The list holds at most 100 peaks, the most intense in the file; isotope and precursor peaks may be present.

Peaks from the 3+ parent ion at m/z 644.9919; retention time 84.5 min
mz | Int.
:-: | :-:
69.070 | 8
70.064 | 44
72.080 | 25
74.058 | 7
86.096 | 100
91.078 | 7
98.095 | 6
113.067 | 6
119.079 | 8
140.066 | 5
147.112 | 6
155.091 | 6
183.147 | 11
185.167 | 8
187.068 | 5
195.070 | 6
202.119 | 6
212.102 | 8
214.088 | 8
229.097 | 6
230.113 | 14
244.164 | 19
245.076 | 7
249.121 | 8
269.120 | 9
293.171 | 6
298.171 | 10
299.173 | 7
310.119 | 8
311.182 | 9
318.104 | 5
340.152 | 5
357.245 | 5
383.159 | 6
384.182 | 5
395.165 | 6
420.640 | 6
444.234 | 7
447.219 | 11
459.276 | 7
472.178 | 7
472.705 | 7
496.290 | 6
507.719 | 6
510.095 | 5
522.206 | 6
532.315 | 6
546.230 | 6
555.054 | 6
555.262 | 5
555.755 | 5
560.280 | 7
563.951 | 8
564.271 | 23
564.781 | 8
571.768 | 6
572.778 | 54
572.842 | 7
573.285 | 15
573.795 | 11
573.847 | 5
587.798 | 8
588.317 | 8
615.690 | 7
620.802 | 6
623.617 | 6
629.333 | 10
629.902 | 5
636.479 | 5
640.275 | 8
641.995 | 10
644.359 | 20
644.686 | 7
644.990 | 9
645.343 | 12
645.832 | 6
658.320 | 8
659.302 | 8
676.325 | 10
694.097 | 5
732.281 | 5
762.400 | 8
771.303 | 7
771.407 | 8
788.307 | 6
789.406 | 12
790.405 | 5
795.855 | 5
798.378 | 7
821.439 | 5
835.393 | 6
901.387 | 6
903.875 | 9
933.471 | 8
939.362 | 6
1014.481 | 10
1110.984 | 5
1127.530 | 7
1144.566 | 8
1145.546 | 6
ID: TQFEGLLPNGNFEELPK (confidence 90%)
Formula: C88H133N21O28 | Monoisotopic mass: 1931.9629 Da | Matched intensity: 45% | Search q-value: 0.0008 | Order not shown by the fragments: T1-Q2, F3-L6, P8-N9, G10-N11, F12-E14
Fragment matches: 70.064 = P immonium, 74.058 = y1²⁺, 86.096 = L/I immonium, 147.112 = y1, 202.119 = a2, 212.102 = b2-H2O, 230.113 = b2, 244.164 = y2, 269.120 = internal PNG, 357.245 = y3, 447.219 = internal FEGL, 546.230 = b5-NH3, 564.271 = y10-NH3²⁺, 572.778 = y10²⁺, 573.285 = y10²⁺ isotope, 620.802 = y11-NH3²⁺, 629.333 = y11²⁺, 644.990 = precursor³⁺, 658.320 = b6-H2O, 659.302 = b6-NH3, 676.325 = b6, 762.400 = y6, 771.407 = b7-H2O, 789.406 = b7, 790.405 = b7 isotope, 933.471 = y8, 1127.530 = y10-NH3, 1144.566 = y10

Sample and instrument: The sample comes from Morus alba. Digestion protease: trypsin. Fragmentation by CID; spectra measured on 6550 iFunnel Q-TOF LC/MS.